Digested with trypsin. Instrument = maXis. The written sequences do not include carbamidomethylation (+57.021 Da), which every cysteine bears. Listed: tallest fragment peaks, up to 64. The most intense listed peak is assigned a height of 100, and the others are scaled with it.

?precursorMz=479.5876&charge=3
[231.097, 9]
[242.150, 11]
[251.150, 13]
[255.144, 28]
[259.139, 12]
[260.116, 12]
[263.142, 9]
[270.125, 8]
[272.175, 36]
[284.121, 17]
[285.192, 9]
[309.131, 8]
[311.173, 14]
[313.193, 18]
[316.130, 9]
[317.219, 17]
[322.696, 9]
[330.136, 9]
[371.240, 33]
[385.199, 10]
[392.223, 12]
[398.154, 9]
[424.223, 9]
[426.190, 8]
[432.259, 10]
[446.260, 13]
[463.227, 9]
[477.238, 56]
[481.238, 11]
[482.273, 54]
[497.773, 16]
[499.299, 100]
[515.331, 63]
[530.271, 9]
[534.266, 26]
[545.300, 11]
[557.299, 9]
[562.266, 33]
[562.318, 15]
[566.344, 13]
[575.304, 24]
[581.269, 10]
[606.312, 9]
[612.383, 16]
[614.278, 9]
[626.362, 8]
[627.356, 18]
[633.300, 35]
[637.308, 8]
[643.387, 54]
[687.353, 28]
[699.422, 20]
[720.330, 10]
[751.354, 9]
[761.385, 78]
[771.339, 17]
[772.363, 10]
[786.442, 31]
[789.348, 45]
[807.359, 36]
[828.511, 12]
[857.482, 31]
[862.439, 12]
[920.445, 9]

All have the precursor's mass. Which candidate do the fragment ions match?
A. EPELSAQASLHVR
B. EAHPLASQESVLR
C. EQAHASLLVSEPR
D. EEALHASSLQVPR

D
Tally of matched b and y ions: 0 for A, 0 for B, 1 for C and 9 for D.

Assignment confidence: almost certain
Marked peaks:
499.30 → y4+
482.27 → y4-NH3+
807.36 → b8-H2O+
272.18 → y2+
633.30 → b6-H2O+
371.24 → y3+
562.27 → b5-H2O+
786.44 → y7+
857.48 → y8+
255.14 → y2-NH3+
699.42 → y6+
612.38 → y5+
497.77 → y9++
720.33 → b7-H2O+
330.14 → b3+
920.45 → b9-H2O+
231.10 → a2+